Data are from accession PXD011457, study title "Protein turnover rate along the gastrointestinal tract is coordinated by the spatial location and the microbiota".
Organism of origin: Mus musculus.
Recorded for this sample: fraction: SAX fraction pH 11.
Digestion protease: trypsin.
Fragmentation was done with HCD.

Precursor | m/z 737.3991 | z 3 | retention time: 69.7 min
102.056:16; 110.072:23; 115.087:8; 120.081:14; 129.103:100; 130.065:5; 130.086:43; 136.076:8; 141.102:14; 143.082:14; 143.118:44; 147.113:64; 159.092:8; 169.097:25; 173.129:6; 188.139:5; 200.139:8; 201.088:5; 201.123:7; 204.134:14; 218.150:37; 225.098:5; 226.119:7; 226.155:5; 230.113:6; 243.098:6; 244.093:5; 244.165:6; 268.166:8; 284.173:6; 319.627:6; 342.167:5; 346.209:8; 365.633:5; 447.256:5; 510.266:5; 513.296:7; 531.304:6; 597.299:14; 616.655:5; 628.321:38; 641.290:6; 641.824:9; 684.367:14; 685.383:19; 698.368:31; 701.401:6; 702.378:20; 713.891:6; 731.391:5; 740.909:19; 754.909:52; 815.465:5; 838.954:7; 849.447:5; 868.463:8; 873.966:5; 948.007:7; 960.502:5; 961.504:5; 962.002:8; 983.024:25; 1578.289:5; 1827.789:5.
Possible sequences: {"[Carbamidomethyl]-LWRDGRGAAQNIIPASTGAAK": "70%"}
Observed mass: 2209.175 Da
Assignments: 115.087 int. AA-CO, 129.103 y1-H2O, 130.086 y1-NH3, 141.102 int. PA-CO, 143.082 int. AA, 143.118 a1, 147.113 y1, 159.092 W immonium, 169.097 int. PA, 200.139 y2-H2O, 201.123 y2-NH3, 218.150 y2, 230.113 int. TGA, 346.209 y4, 447.256 y5, 513.296 b3, 628.321 b4, 641.824 b11 2+, 684.367 y8-H2O, 698.368 b12 2+, 702.378 y8, 731.391 precursor-H2O 3+, 754.909 b13 2+, 815.465 y9, 838.954 b15 2+, 849.447 y18 2+, 961.504 b18 2+, 962.002 b18 2+ isotope